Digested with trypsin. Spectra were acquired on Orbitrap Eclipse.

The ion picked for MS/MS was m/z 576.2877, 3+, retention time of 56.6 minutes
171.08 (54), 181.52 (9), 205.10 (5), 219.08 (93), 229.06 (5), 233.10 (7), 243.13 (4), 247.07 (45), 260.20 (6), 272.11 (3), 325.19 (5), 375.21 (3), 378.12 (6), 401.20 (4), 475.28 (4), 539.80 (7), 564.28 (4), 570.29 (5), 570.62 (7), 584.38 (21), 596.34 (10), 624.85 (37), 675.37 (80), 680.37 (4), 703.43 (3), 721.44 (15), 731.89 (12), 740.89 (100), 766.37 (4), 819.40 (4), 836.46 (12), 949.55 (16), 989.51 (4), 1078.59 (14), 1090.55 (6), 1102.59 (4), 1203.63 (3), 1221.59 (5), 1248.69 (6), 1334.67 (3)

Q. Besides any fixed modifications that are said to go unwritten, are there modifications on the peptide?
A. No, none.

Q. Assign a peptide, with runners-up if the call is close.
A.
* DMMTGLELDHPNIIK (0.99)

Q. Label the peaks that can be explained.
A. 260.20: y2 | 584.38: y5 | 721.44: y6 | 836.46: y7 | 949.55: y8 | 475.28: y8^2 | 1078.59: y9 | 539.80: y9^2 | 596.34: y10^2 | 1248.69: y11 | 624.85: y11^2 | 675.37: y12^2 | 740.89: y13^2 | 247.07: b2 | 378.12: b3 | 731.89: y13-H2O^2 | 229.06: b2-H2O | 219.08: a2 | 570.29: prec-H2O^3 | 205.10: MT-CO internal | 233.10: MT internal | 243.13: LE internal | 325.19: PNI internal | 401.20: TGLE internal | 570.62: prec-H2O^3 13C

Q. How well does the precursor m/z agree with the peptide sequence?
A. The mass error is -1.0 ppm, as the calculated m/z is 576.2883.

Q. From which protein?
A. non-specific serine/threonine protein kinase (CHLRE_06g302800v5, A8INH4), residues 79 to 93.

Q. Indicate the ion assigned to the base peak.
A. m/z 740.89 is y13^2: the last 13 residues (MTGLELDHPNIIK), charge 2+.